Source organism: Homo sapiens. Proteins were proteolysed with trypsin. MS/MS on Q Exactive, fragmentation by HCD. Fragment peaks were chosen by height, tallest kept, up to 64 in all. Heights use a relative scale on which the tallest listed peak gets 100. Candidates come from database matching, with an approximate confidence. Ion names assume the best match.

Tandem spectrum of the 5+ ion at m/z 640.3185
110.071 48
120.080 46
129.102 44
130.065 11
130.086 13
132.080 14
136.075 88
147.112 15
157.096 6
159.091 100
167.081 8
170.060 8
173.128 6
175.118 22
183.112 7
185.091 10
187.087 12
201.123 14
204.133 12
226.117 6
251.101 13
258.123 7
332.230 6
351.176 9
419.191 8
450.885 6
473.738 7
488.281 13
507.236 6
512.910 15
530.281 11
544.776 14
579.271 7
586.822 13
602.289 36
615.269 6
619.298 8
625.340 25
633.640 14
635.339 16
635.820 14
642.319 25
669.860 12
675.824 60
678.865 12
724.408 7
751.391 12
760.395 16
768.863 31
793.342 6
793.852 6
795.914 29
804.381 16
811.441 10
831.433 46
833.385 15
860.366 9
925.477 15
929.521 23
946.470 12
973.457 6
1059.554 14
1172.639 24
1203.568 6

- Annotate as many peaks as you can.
  110.071 is Imm-H; 120.080 is Imm-F; 136.075 is Imm-Y; 157.096 is internal PS-CO; 159.091 is Imm-W; 167.081 is internal PS-H2O; 173.128 is a2+; 175.118 is y1+; 183.112 is b2-H2O+; 185.091 is internal PS; 201.123 is b2+; 251.101 is internal SY; 258.123 is internal AW; 419.191 is internal PSYA; 450.885 is y11+++; 473.738 is b8++; 488.281 is y4+; 512.910 is y12+++; 530.281 is b9++; 544.776 is y9++; 586.822 is b10++; 602.289 is y10++; 625.340 is y5+; 669.860 is b12-H2O++; 675.824 is y11++; 678.865 is b12++; 724.408 is y6+; 760.395 is b13++; 768.863 is y12++; 795.914 is b14++; 804.381 is y13++; 811.441 is y7+; 831.433 is b15++; 833.385 is b7+; 925.477 is y8+; 946.470 is b8+; 1059.554 is b9+; 1172.639 is b10+; 1203.568 is y10+

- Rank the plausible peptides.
  VTEQTHHIIIPSYAAWFDYNSVHAIER
How sure: near certain, 99%
Other candidates: -

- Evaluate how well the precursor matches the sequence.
  A theoretical m/z of 640.3219 puts the error at -5.3 ppm.

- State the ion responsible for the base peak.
  Identity of m/z 159.091: Imm-W - the immonium ion of tryptophan.

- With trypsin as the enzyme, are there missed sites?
  There are none.